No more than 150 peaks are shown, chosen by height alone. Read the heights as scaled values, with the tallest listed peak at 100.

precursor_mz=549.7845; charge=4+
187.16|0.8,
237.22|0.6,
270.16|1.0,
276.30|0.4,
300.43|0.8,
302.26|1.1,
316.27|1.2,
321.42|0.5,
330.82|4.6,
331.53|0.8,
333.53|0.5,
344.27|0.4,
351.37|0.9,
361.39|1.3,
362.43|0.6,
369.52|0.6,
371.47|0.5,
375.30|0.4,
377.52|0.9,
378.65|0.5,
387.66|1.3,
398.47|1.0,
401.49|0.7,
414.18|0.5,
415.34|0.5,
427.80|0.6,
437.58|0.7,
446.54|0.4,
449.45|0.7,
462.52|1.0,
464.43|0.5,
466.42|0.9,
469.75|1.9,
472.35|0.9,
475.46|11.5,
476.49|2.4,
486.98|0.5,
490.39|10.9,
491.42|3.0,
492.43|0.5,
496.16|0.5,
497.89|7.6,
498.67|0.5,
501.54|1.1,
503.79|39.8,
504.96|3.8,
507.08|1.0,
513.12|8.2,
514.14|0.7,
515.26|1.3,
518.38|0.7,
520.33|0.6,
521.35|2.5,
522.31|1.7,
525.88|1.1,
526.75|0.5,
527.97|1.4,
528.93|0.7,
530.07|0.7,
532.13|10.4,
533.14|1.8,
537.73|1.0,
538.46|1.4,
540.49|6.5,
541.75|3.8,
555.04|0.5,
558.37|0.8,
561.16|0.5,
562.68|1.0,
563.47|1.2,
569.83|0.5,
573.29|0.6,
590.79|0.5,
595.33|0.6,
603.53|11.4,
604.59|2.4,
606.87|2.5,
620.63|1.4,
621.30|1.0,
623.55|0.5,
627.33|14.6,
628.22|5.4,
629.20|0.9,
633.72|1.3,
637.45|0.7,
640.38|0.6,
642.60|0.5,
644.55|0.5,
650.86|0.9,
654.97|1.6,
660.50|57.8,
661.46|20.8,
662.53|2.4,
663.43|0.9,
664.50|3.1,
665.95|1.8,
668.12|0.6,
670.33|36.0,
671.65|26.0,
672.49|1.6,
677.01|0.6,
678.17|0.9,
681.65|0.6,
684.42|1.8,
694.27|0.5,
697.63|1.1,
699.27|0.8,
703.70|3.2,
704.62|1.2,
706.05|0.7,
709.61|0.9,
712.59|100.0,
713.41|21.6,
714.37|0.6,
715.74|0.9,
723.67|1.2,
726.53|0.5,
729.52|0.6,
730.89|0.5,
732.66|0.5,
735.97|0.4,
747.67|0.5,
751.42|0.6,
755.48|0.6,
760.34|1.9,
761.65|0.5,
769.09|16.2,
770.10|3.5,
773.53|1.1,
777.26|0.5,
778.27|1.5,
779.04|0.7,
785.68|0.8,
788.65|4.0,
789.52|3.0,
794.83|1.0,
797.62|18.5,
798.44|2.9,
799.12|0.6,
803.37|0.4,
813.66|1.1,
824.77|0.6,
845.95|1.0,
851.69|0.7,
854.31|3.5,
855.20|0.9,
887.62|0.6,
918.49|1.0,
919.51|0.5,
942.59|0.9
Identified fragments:
  490.39 y4
  603.53 y5
  660.50 y6
  330.82 y6++
  712.59 b13++
  475.46 b13+++
  797.62 b15++
  532.13 b15+++
  854.31 b16++
  627.33 y17-H2O+++
  788.65 b15-H2O++
  513.12 b14+++ or y14-H2O+++
  671.65 y18+++ or a7
  769.09 b14++ or y14-H2O++
  491.42 y4 iso1
  604.59 y5 iso1
  661.46 y6 iso1
Sequence: ALDKLTGDNHDQDIGIEITK
Confidence in the match: 99%
Modifications: none; Calculated mass: 2195.1070 Da; Precursor mass error: +0.9 ppm; Explained intensity: 57%; Cleavages seen: 4 of 19; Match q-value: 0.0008; Precursor neutral mass: 2195.109 Da

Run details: Organisms in this study: Bathymodiolus thermophilus and Bathymodiolus azoricus. The sample: material: gill tissue. The proteins had been digested by trypsin. The fragment scans are low resolution (about ±0.5 m/z).